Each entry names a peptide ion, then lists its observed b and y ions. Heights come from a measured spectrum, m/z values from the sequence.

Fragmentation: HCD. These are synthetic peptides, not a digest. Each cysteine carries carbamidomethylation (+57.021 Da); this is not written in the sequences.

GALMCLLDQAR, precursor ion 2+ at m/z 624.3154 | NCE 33
    129.066 / 2 b2
    175.119 / 8 y1
    242.150 / 51 b3
    246.156 / 6 y2
    373.190 / 4 b4
    374.215 / 25 y3
    438.224 / 5 y7 2+
    489.242 / 33 y4
    503.744 / 4 y8 2+
    533.221 / 3 b5
    602.326 / 49 y5
    646.305 / 2 b6
    715.410 / 50 y6
    759.389 / 1 b7
    875.440 / 100 y7
    1006.481 / 48 y8
    1119.565 / 4 y9

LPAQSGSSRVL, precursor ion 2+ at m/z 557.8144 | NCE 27
    132.102 / 1 y1
    211.144 / 10 b2
    231.170 / 1 y2
    282.181 / 6 b3
    387.271 / 1 y3
    410.240 / 9 b4
    417.227 / 3 y8 2+
    442.733 / 5 b9 2+
    452.746 / 3 y9 2+
    474.303 / 1 y4
    492.267 / 13 b10 2+
    497.272 / 4 b5
    501.272 / 100 y10 2+
    554.293 / 1 b6
    561.336 / 3 y5
    618.357 / 15 y6
    641.325 / 1 b7
    705.389 / 32 y7
    833.448 / 17 y8
    904.485 / 31 y9
    1001.537 / 8 y10

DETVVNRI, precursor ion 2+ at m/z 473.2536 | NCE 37
    132.102 / 1 y1
    245.077 / 48 b2
    288.203 / 5 y2
    300.695 / 1 y5 2+
    346.124 / 11 b3
    402.246 / 28 y3
    407.706 / 1 b7 2+
    501.314 / 100 y4
    600.383 / 43 y5
    701.430 / 54 y6

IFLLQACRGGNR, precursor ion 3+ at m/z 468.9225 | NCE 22
    175.119 / 1 y1
    261.160 / 20 b2
    280.157 / 1 y5 2+
    360.172 / 1 y6 2+
    374.244 / 4 b3
    395.690 / 3 y7 2+
    403.205 / 1 y4
    459.720 / 12 y8 2+
    487.328 / 1 b4
    501.781 / 1 b8 2+
    516.262 / 26 y9 2+
    572.804 / 100 y10 2+
    646.338 / 35 y11 2+

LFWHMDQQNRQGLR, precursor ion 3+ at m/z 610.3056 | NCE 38
    175.119 / 40 y1
    261.160 / 9 b2
    288.203 / 3 y2
    315.196 / 2 y5 2+
    345.224 / 8 y3
    447.239 / 2 b3
    473.283 / 9 y4
    500.276 / 71 y8 2+
    557.789 / 27 y9 2+
    584.298 / 2 b4
    623.309 / 100 y10 2+
    691.839 / 97 y11 2+
    784.879 / 54 y12 2+
    858.413 / 14 y13 2+
    999.544 / 5 y8
    1114.571 / 2 y9
    1245.612 / 2 y10

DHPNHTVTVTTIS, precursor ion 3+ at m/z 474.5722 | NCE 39
    106.050 / 100 y1
    110.071 / 54 imm(H)
    219.134 / 12 y2
    253.093 / 67 b2
    301.128 / 7 b5 2+
    351.651 / 20 b6 2+
    401.186 / 14 b7 2+
    451.709 / 31 b8 2+
    702.295 / 5 b6
    801.364 / 7 b7

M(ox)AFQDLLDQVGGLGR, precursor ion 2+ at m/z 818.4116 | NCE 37
    175.119 / 21 y1
    219.080 / 87 b2
    232.140 / 23 y2
    366.148 / 62 b3
    402.246 / 17 y4
    459.267 / 68 y5
    494.207 / 4 b4
    558.336 / 31 y6
    609.234 / 5 b5
    686.394 / 100 y7
    801.421 / 83 y8
    914.505 / 77 y9
    1027.589 / 60 y10
    1142.616 / 56 y11
    1270.675 / 32 y12
    1417.743 / 20 y13
    1488.781 / 5 y14

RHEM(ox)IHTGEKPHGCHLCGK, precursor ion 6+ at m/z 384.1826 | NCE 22
    147.587 / 55 b2 2+
    204.134 / 20 y2
    212.109 / 15 b3 2+
    239.128 / 58 y4 2+
    274.134 / 29 b6 3+
    294.167 / 28 b2
    364.165 / 100 y3
    410.698 / 26 b6 2+
    416.184 / 33 y7 2+
    460.548 / 88 y12 3+
    461.222 / 40 b7 2+
    477.249 / 53 y4
    484.713 / 21 y8 2+
    494.231 / 81 y13 3+
    533.240 / 35 y9 2+
    683.329 / 26 b5

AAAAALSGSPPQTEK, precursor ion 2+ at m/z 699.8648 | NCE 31
    143.081 / 5 b2
    147.113 / 4 y1
    214.119 / 20 b3
    276.155 / 2 y2
    285.156 / 18 b4
    356.193 / 20 b5
    377.203 / 4 y3
    469.277 / 8 b6
    556.309 / 3 b7
    602.314 / 4 y5
    699.367 / 83 y6
    700.362 / 100 b9
    786.399 / 8 y7
    843.421 / 21 y8
    930.453 / 44 y9
    1043.537 / 21 y10
    1114.574 / 10 y11
    1185.611 / 3 y12

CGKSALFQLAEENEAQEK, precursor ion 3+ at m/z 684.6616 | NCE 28
    147.113 / 14 y1
    382.692 / 19 b7 2+
    404.214 / 6 y3
    446.721 / 76 b8 2+
    475.251 / 23 y4
    503.263 / 30 b9 2+
    504.223 / 4 b5
    538.781 / 6 b10 2+
    604.294 / 14 y5
    617.308 / 43 b6
    718.337 / 34 y6
    718.339 / 34 y12 2+
    764.376 / 36 b7
    847.379 / 56 y7
    888.915 / 5 b16 2+
    892.435 / 61 b8
    976.422 / 83 y8
    1005.519 / 6 b9
    1047.459 / 100 y9
    1160.543 / 32 y10

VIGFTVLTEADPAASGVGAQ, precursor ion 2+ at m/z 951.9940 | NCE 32
    147.076 / 100 y1
    213.160 / 12 b2
    218.114 / 22 y2
    275.135 / 24 y3
    374.203 / 12 y4
    431.225 / 15 y5
    518.297 / 25 b5
    617.366 / 28 b6
    757.384 / 15 y9
    1146.604 / 29 b11

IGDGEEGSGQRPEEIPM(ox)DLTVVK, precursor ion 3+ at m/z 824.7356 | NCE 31
    147.113 / 56 y1
    171.113 / 38 b2
    173.128 / 7 y3 2+
    246.181 / 59 y2
    286.140 / 100 b3
    343.161 / 8 b4
    345.250 / 24 y3
    446.297 / 23 y4
    459.752 / 52 y8 2+
    472.204 / 12 b5
    559.381 / 36 y5
    601.246 / 6 b6
    721.313 / 19 b14 2+
    777.855 / 14 b15 2+
    907.969 / 17 y16 2+
    918.496 / 55 y8
    936.480 / 86 y17 2+
    1001.002 / 59 y18 2+
    1065.523 / 15 y19 2+
    1094.034 / 29 y20 2+
    1151.547 / 63 y21 2+
    1160.623 / 7 y10
    1180.058 / 70 y22 2+
    1441.619 / 21 b14
    1554.703 / 14 b15